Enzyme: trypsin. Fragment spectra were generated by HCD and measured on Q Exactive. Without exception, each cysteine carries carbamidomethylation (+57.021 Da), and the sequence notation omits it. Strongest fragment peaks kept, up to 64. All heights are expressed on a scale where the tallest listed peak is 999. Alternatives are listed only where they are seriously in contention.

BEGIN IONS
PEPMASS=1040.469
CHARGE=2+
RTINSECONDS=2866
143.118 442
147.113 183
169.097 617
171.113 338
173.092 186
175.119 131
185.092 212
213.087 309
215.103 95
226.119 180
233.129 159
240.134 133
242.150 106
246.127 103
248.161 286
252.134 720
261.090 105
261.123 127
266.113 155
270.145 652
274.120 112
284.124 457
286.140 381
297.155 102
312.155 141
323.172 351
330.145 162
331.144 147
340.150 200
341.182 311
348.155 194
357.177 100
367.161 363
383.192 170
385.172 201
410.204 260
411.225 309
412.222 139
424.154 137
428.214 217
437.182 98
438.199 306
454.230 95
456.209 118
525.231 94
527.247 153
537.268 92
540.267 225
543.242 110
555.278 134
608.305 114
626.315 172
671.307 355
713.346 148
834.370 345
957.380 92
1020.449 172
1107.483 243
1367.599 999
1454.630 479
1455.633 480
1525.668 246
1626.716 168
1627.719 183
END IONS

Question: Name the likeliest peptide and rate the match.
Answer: AVDPATASPYSWYMEYTK 99%

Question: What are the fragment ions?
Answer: 147.113 (y1), 248.161 (y2), 411.225 (y3), 540.267 (y4), 671.307 (y5), 834.370 (y6), 1020.449 (y7), 1107.483 (y8), 1367.599 (y10), 1454.630 (y11), 1525.668 (y12), 1626.716 (y13), 171.113 (b2), 286.140 (b3), 383.192 (b4), 454.230 (b5), 555.278 (b6), 626.315 (b7), 713.346 (b8), 537.268 (b6-H2O), 608.305 (b7-H2O), 143.118 (a2), 252.134 (int. PAT-H2O), 270.145 (int. PAT), 284.124 (int. DPA), 312.155 (int. VDP), 330.145 (int. SPY-H2O), 341.182 (int. PATA), 348.155 (int. SPY), 357.177 (int. TASP), 385.172 (int. DPAT), 424.154 (int. YME), 428.214 (int. PATAS), 437.182 (int. YSW), 1455.633 (y11 isotope), 1627.719 (y13 isotope)

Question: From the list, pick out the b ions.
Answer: b2, b3, b4, b5, b6, b7 and b8.